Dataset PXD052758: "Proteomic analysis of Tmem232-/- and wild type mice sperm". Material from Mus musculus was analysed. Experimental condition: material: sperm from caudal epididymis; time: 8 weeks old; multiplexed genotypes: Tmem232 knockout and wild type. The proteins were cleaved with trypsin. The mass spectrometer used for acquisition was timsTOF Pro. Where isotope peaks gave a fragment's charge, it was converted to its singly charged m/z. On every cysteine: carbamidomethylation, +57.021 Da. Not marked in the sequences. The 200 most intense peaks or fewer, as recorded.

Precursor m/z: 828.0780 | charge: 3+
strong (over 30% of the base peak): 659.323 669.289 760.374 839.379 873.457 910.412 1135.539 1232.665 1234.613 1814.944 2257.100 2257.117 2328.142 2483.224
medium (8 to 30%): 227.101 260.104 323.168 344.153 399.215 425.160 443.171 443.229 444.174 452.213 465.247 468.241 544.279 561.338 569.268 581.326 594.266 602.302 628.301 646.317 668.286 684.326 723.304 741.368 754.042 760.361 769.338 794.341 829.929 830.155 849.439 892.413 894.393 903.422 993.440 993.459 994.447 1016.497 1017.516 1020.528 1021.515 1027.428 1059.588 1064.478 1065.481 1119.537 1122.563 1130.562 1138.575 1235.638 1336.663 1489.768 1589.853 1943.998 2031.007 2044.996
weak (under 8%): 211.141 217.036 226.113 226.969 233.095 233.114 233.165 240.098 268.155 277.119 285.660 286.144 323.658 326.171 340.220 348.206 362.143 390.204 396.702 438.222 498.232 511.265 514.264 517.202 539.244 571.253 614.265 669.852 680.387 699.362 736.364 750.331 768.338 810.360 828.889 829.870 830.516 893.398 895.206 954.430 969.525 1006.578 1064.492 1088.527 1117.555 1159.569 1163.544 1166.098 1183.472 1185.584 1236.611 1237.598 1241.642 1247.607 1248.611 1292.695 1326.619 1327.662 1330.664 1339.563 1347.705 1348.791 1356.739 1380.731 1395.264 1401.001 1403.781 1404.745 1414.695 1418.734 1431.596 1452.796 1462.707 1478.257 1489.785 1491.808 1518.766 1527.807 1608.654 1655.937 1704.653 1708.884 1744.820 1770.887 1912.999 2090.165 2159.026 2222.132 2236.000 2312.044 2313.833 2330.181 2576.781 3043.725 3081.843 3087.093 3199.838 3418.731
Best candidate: GPAPESEPEVAAIVDFITGHGNFK (secure)
Calculated monoisotopic mass: 2481.2176 Da | Precursor error: -2.2 ppm | Matched intensity: 38% | Bonds covered: 17 of 23 | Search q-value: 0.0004 | Protein: Carboxypeptidase A5 (Cpa5, Q8R4H4) | Location: 294-317 | Protein's organism: Mus musculus | Precursor neutral mass: 2481.212 Da | Residues the ladder does not order: G1-P2, P8-E9, V14-D15, G21-K24
What each peak is: 227.101 internal PE; 323.168 b4; 326.171 internal PEV; 452.213 b5; 465.247 y4; 539.244 b6; 581.326 internal PEVAAI; 602.302 y5; 659.323 y6; 668.286 b7; 760.374 y7; 873.457 y8; 894.393 b9; 993.459 b10; 1020.528 y9; 1064.492 b11; 1117.555 y10-H2O; 1135.539 b12; 1159.569 b23-H2O^2; 1234.613 y11; 1248.611 b13; 1330.664 y12-NH3; 1347.705 y12; 1418.734 y13; 1462.707 b15; 1489.768 y14; 1814.944 y17; 1943.998 y18; 2031.007 y19; 2257.117 y21; 2328.142 y22